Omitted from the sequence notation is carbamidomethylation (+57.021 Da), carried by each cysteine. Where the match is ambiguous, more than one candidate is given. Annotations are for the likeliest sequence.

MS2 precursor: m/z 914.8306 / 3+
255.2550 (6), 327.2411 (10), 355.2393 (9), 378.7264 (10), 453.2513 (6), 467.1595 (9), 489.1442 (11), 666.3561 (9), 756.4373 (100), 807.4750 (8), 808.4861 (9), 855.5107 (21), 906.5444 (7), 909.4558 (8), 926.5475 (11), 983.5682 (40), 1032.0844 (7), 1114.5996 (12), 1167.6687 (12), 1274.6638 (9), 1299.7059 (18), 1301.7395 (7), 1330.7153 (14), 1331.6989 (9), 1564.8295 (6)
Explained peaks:
327.24 → a4
355.24 → b4
378.73 → y7(2+)
453.25 → internal PNAGI
756.44 → y7
807.48 → b9
855.51 → y8
906.54 → b10
926.55 → y9
983.57 → y10
1114.60 → y11
1167.67 → b12
1299.71 → y13
1330.72 → b13
Proposed sequence: LGAIPNAGIVFNYLGQMGAVPTQGVVR 90%
Theoretical neutral mass: 2741.4687 Da | Precursor mass error: +0.5 ppm | Share of listed intensity explained: 76% | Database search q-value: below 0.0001 | Precursor neutral mass: 2741.470 Da | Order not shown by the fragments: L1-I4, P5-I9, F11-N12, G15-Q16, P21-R27

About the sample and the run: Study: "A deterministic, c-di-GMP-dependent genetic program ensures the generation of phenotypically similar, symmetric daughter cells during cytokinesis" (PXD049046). This sample is of Myxococcus xanthus origin. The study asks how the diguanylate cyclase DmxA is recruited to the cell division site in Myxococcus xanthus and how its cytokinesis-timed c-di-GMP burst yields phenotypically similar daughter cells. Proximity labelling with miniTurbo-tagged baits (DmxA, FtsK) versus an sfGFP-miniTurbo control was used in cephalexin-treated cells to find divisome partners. Conditions of this sample: material: cells; treatment: biotin 100 µM and cephalexin 35 µg/ml; time: 4 h; medium: 1% CTT liquid medium; extract: streptavidin enrichment of biotinylated proteins, on-bead tryptic digest. Enzyme: trypsin. MS instrument: Orbitrap Exploris 480 | fragmentation: HCD.